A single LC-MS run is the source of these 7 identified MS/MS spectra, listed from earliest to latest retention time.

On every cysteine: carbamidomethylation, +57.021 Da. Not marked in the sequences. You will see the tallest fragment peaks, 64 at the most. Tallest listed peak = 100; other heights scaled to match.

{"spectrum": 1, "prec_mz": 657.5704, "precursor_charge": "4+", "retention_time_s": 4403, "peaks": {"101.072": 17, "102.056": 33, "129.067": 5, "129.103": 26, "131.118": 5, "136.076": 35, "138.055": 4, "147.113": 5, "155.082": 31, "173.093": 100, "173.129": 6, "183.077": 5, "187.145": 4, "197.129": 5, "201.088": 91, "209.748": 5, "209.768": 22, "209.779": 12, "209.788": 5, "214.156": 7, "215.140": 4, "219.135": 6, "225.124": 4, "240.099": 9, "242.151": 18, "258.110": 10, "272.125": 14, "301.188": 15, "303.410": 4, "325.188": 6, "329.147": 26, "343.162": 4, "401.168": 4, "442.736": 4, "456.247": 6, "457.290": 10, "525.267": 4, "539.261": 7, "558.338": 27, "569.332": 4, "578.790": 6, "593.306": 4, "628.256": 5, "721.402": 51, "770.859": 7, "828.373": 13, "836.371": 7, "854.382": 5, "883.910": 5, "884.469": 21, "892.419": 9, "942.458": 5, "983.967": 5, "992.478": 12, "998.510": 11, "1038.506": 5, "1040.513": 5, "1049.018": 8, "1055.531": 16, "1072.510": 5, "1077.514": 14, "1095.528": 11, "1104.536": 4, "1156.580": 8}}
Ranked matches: {"AEAEQITVKDGPDDTGNYYTRPGK with an M+2 precursor": "firm"}
Chemical formula: C112H173N31O42
Fragment matches: imm. Q = 101.072, imm. E = 102.056, y1-H2O = 129.103, imm. Y = 136.076, y1 = 147.113, internal GP = 155.082, a2 = 173.093, b2-H2O = 183.077, internal IT-CO = 187.145, internal IT-H2O = 197.129, b2 = 201.088, internal QI-CO = 214.156, internal IT = 215.140, internal EQ-H2O = 240.099, internal QI = 242.151, internal EQ = 258.110, b3 = 272.125, y3 = 301.188, internal AEQ = 329.147, b4 = 401.168, y7++ = 442.736, y4 = 457.290, y5 = 558.338, y10++ = 578.790, y6 = 721.402, y14++ = 770.859, y15++ = 828.373, y16-NH3++ = 883.910, y7 = 884.469, y16++ = 892.419, y18-NH3++ = 983.967, y18++ = 992.478, y8 = 998.510, y9-NH3 = 1038.506, y19-NH3++ = 1040.513, y19++ = 1049.018, y9 = 1055.531, y20-NH3++ = 1104.536, y10 = 1156.580

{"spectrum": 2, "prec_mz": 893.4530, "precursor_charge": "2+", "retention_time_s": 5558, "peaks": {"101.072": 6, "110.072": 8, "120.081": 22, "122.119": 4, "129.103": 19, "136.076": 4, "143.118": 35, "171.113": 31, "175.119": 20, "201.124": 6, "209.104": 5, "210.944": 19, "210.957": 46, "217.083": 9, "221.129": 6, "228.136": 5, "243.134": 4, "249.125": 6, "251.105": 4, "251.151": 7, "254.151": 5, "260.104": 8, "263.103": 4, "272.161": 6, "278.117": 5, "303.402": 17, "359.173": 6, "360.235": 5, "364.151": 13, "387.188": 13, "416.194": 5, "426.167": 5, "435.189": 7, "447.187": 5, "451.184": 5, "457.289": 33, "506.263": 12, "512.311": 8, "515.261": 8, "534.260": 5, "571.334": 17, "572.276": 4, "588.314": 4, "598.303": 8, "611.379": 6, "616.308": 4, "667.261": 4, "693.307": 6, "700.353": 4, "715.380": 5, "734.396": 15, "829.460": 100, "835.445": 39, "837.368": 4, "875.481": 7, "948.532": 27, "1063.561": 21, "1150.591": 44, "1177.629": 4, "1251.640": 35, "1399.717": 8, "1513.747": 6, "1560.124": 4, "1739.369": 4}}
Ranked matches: {"AVTDFTSDITYNPGKR with an M+1 precursor": "firm"}
Chemical formula: C78H121N21O27
Fragment matches: imm. F = 120.081, imm. Y = 136.076, a2 = 143.118, b2 = 171.113, y1 = 175.119, internal VT = 201.124, internal TD = 217.083, internal FT-CO = 221.129, internal FT = 249.125, b3-H2O = 254.151, internal DF = 263.103, b3 = 272.161, internal YN = 278.117, y3 = 360.235, internal TDF = 364.151, b4 = 387.188, internal DFTS = 451.184, y4 = 457.289, a5 = 506.263, b5 = 534.260, y5 = 571.334, y6 = 734.396, y7 = 835.445, b8 = 837.368, y8 = 948.532, y9 = 1063.561, y10 = 1150.591, y11 = 1251.640, y13 = 1513.747

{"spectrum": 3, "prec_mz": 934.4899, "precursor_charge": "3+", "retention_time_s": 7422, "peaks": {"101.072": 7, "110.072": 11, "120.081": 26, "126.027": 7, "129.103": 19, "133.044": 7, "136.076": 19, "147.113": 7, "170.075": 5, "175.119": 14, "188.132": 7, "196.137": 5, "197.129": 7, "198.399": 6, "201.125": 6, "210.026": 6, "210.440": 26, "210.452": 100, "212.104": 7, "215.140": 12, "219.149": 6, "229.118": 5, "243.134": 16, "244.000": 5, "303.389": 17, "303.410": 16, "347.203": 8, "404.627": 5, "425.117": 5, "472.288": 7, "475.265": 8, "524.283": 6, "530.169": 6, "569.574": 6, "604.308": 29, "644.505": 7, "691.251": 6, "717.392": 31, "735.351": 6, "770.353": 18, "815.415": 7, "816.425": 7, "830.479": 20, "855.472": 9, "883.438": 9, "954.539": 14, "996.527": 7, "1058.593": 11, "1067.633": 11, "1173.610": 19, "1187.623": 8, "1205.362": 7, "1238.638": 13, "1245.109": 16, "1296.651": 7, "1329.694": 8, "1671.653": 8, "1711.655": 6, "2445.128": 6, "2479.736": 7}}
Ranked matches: {"KAATNLGAQVIENCGVDDLLLEQTAR with an M+2 precursor": "firm"}
Chemical formula: C117H199N35O42S
Fragment matches: imm. Q = 101.072, imm. C(cam) = 133.044, y1 = 175.119, y3 = 347.203, y8++ = 472.288, y4 = 475.265, y5 = 604.308, y6 = 717.392, y7 = 830.479, b9 = 855.472, b10 = 954.539, y9 = 1058.593, b11 = 1067.633, y10 = 1173.610, y12 = 1329.694

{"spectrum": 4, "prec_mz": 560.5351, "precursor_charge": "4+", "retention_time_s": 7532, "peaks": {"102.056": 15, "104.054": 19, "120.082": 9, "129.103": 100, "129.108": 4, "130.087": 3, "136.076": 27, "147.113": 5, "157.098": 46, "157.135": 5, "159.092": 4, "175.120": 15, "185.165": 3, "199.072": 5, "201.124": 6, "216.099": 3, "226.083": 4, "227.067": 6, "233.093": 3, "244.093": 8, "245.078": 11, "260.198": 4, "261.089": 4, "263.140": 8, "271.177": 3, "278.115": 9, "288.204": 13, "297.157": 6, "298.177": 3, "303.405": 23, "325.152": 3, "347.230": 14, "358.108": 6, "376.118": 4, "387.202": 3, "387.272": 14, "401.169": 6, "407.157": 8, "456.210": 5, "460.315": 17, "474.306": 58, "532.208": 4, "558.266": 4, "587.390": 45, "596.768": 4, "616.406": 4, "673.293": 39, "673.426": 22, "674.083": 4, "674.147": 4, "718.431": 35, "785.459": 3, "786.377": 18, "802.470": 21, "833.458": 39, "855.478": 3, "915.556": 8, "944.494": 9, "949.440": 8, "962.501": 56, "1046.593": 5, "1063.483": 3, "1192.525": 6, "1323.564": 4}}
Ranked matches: {"TREGNDLYNEMIEGGVISLK with an M+1 precursor": "firm"}
Chemical formula: C95H156N26O34S
Fragment matches: imm. E = 102.056, imm. M = 104.054, y1-H2O = 129.103, y1-NH3 = 130.087, imm. Y = 136.076, y1 = 147.113, internal EGG-H2O = 226.083, internal EGG = 244.093, y2 = 260.198, y3 = 347.230, b3 = 387.202, internal YNE = 407.157, y4 = 460.315, b5 = 558.266, b10++ = 596.768, y6 = 616.406, b6 = 673.293, y7 = 673.426, b7 = 786.377, y8 = 802.470, y9 = 915.556, b8 = 949.440, y10 = 1046.593, b9 = 1063.483, b10 = 1192.525, b11 = 1323.564

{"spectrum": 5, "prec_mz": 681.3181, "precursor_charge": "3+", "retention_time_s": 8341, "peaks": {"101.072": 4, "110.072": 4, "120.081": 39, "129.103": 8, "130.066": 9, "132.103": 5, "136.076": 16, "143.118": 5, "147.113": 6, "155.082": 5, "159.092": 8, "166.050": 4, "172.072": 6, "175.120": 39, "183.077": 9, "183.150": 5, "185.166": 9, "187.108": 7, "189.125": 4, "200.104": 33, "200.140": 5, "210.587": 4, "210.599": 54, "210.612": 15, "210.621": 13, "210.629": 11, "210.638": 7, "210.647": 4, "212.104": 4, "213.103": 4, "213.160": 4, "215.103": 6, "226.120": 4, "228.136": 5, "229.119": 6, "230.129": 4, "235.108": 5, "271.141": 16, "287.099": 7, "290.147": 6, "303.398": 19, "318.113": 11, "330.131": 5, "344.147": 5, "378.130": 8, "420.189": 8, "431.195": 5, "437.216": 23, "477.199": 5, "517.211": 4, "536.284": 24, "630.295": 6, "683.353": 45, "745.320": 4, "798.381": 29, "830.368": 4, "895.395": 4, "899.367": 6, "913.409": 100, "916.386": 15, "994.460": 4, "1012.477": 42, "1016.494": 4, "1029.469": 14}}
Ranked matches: {"AQAMDLDGNLVDDFVFDR with an M+1 precursor": "firm"}
Chemical formula: C88H133N23O31S
Fragment matches: imm. Q = 101.072, imm. F = 120.081, internal GN = 172.072, y1 = 175.120, b2-NH3 = 183.077, internal LV-CO = 185.166, internal VD-CO = 187.108, b2 = 200.104, internal NL-CO = 200.140, y3-NH3++ = 210.599, internal LV = 213.160, internal VD = 215.103, internal NL = 228.136, internal DL = 229.119, b3 = 271.141, internal DGN = 287.099, y2 = 290.147, internal AMD = 318.113, internal VDD = 330.131, internal DLD = 344.147, internal DDF = 378.130, y3-NH3 = 420.189, internal AMDL = 431.195, y3 = 437.216, internal VDDF = 477.199, b5 = 517.211, y4 = 536.284, b6 = 630.295, y5 = 683.353, b7 = 745.320, y6 = 798.381, y7-H2O = 895.395, b9-NH3 = 899.367, y7 = 913.409, b9 = 916.386, y8-H2O = 994.460, y8 = 1012.477, b10 = 1029.469

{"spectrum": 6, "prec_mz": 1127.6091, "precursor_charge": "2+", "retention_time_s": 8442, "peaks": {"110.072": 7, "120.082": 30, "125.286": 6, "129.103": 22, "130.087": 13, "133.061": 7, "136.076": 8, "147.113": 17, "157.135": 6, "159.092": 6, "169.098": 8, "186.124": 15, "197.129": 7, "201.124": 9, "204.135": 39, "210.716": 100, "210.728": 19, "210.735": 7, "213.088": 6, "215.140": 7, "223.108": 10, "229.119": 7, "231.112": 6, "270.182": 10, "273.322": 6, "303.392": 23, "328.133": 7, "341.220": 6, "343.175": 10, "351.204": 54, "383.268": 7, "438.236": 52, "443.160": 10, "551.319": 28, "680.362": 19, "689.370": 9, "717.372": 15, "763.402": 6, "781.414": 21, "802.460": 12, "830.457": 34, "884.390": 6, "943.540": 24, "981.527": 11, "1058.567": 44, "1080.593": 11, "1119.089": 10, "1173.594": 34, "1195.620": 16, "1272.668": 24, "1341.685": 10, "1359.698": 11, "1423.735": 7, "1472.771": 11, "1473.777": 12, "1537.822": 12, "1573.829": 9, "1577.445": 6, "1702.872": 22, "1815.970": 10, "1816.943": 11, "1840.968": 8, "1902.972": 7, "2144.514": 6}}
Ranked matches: {"ARDFNIILDDVSLTELSFGK with an M+1 precursor": "good"}
Chemical formula: C101H161N25O33
Fragment matches: imm. F = 120.082, y1-H2O = 129.103, y1-NH3 = 130.087, y1 = 147.113, y2-H2O = 186.124, internal LT-H2O = 197.129, internal SL = 201.124, y2 = 204.135, internal LT = 215.140, internal LD = 229.119, internal NII = 341.220, b3 = 343.175, y3 = 351.204, y4 = 438.236, y5 = 551.319, y6 = 680.362, b6 = 717.372, y7-H2O = 763.402, y7 = 781.414, a7 = 802.460, b7 = 830.457, b8 = 943.540, y9 = 981.527, b9 = 1058.567, y10 = 1080.593, b10 = 1173.594, y11 = 1195.620, b11 = 1272.668, b12-H2O = 1341.685, b12 = 1359.698, y13 = 1423.735, b13 = 1472.771, b13 isotope = 1473.777, b14 = 1573.829, b15 = 1702.872, b16 = 1815.970, b17 = 1902.972

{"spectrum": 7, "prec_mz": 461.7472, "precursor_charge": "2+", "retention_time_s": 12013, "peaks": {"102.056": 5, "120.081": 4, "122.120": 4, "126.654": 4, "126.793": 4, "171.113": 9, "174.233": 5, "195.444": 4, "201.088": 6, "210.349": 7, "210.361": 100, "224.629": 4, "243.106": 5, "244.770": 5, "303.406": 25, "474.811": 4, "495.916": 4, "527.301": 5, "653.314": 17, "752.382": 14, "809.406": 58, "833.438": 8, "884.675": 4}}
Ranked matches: {"IGVGLELEA plus a sodium ion in place of a proton (+21.982 Da), site not determined": "good"}
Fragment matches: imm. E = 102.056, b2 = 171.113, y2-H2O = 201.088, y6 = 653.314, y7 = 752.382, y8 = 809.406, b8 = 833.438

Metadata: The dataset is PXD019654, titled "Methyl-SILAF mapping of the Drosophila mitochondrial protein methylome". Organism: Drosophila melanogaster. The proteins were cleaved with trypsin. The experiment used HCD for fragmentation.